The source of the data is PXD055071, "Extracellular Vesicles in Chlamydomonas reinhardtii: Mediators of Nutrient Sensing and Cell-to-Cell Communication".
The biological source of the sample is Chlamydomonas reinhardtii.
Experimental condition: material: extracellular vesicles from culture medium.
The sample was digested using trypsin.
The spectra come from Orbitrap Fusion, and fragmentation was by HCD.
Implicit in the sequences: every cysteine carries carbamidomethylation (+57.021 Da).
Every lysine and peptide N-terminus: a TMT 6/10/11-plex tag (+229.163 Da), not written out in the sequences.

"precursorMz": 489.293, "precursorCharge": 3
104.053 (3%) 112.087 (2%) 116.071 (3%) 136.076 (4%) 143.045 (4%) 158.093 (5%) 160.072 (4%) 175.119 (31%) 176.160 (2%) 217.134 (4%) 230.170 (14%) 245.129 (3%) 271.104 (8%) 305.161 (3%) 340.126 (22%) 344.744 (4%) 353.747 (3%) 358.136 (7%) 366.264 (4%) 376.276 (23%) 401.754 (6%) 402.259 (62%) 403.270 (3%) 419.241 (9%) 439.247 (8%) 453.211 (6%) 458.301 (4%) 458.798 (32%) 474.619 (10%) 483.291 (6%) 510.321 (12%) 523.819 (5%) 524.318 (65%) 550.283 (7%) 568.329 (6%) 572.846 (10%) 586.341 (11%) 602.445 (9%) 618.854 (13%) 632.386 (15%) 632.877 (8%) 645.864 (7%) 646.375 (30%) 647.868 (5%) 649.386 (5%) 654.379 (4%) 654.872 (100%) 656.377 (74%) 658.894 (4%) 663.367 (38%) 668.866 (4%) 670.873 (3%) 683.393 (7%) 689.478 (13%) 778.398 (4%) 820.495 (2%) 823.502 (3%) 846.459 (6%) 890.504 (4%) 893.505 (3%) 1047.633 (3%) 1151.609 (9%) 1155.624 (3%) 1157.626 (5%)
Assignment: TKDIMPFR
Match confidence: 0.99
Theoretical neutral mass: 1464.8529 Da; Bond coverage: 7 of 7; From protein: Pherophorin domain-containing protein (CHLRE_17g696700v5, A0A2K3CNM5); Protein positions: 241-248; Residues the ladder does not order: none
Fragment matches: Imm-M at 104.053; Imm-R-NH3 at 112.087; y1-NH3+ at 158.093; y1+ at 175.119; tag ion at 230.170; y2-NH3+ at 305.161; b2++ at 344.744; b3++ at 402.259; y3+ at 419.241; b4++ at 458.798; parent-H2O+++ at 483.291; b5++ at 524.318; y4+ at 550.283; y7++ at 568.329; b6++ at 572.846; b7++ at 646.375; y5+ at 663.367; y6+ at 778.398; b5+ at 1047.633